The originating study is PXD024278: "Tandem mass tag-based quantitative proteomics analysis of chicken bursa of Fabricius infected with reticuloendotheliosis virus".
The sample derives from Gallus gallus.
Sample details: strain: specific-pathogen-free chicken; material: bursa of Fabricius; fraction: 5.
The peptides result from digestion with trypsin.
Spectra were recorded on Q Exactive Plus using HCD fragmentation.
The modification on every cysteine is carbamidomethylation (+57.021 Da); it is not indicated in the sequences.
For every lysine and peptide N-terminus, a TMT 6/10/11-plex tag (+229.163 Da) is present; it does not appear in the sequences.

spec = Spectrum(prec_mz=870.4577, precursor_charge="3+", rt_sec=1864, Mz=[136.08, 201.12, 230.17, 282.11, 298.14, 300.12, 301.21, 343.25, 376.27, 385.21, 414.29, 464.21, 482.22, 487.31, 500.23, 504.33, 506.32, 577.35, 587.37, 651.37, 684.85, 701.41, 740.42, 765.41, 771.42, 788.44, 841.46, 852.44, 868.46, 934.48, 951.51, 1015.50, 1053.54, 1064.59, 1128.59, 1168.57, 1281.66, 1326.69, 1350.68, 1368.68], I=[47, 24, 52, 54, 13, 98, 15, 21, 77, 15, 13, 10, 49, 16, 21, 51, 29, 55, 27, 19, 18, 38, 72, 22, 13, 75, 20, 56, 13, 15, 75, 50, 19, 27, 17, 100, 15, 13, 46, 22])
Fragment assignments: y1 at 376.27 | y2 at 504.33 | y3 at 651.37 | y4 at 765.41 | y5 at 852.44 | y6 at 1015.50 | y7 at 1128.59 | b1 at 343.25 | b2 at 506.32 | b3 at 577.35 | b4 at 740.42 | b7 at 1053.54 | b8 at 1168.57 | b9 at 1281.66 | b10 at 1368.68 | y2-NH3 at 487.31 | y3-CH4SO at 587.37 | y4-CH4SO at 701.41 | y5-CH4SO at 788.44 | y6-CH4SO at 951.51 | y7-CH4SO at 1064.59 | b10-H2O at 1350.68 | internal IS at 201.12 | internal PSD-H2O at 282.11 | internal PSD at 300.12 | internal PSDIS at 500.23 | Imm-Y at 136.08 | cleaved tag at 230.17
Possible sequences:
  LYAYEPSDISLLYSNM(+15.99)QK (confidence 0.99)
Monoisotopic mass: 2608.3500 Da; Bonds covered: 15 of 17; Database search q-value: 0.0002; From protein: Anterior gradient 2, protein disulphide isomerase family member (AGR2, E1C937); Organism: Gallus gallus